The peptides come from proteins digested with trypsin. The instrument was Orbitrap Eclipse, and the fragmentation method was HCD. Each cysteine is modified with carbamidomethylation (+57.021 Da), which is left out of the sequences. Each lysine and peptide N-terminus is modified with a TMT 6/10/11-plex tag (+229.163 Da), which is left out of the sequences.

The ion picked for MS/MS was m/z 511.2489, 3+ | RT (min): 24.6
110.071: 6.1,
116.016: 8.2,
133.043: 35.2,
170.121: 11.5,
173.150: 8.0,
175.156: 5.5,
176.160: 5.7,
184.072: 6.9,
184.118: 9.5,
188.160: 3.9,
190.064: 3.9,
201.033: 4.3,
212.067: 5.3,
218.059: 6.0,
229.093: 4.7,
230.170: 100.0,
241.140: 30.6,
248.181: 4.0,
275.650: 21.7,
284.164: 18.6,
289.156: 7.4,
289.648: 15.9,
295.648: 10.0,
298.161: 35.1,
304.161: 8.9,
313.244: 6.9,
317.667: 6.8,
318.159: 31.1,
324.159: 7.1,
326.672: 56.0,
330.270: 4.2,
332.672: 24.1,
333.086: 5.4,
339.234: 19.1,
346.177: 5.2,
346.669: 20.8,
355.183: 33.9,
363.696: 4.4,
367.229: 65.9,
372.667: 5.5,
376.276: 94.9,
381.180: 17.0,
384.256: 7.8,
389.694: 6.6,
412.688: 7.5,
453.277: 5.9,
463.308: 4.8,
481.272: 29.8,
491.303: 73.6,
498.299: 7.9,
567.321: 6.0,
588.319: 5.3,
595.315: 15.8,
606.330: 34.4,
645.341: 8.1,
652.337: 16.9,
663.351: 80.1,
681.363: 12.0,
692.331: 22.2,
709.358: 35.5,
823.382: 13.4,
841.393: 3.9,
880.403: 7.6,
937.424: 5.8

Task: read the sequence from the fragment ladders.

Charge 3+ and m/z 511.2489 put the neutral mass of the precursor at 1530.725 Da.

y ladder from the C-terminus, baseline water + proton = 19.018:
y1 376.276: +357.258 = K(+229.16)
y2 491.303: +115.027 = D
y3 606.330: +115.027 = D
y4 663.351: +57.021 = G
y5 823.382: +160.031 = C(+57.02)
y6 880.403: +57.021 = G
y7 937.424: +57.021 = G
Remaining mass between the last y ion and MH+: 594.31 = a gap that this step does not resolve

Reading from the N-terminal end, the b series starts at a proton (1.007):
b1 367.229: +366.222 = H with the terminal +229.16
b2 481.272: +114.043 = N
b3 595.315: +114.043 = N
b4 652.337: +57.022 = G
b5 709.358: +57.021 = G

Matched to HNNGGCGDDK, 1530.725 Da calc.

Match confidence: 0.99
Fragment matches: whole tag (230.170); y1 (376.276); y4 (663.351); y2 (491.303); b1 (367.229); b4 2+ (326.672); b5 (709.358); imm(C(cam)) (133.043); b3 2+ (298.161); y3 (606.330); b5 2+ (355.183); b4-NH3 2+ (318.159); b2 2+ (241.140); b2 (481.272); b5-NH3 (692.331); b5-NH3 2+ (346.669); a1 (339.234); b4 (652.337); b3-NH3 2+ (289.648); b3 (595.315); y5 (823.382); a5 (681.363); b1 2+ (184.118); y4-H2O (645.341); y6 (880.403); b3-H2O 2+ (289.156); b4-H2O 2+ (317.667); imm(H) (110.071); a3 (567.321); internal GC (218.059); a2 (453.277); y7 (937.424); internal CGD (333.086); y3-H2O (588.319); b5-H2O 2+ (346.177); internal NN (229.093); internal GC-CO (190.064)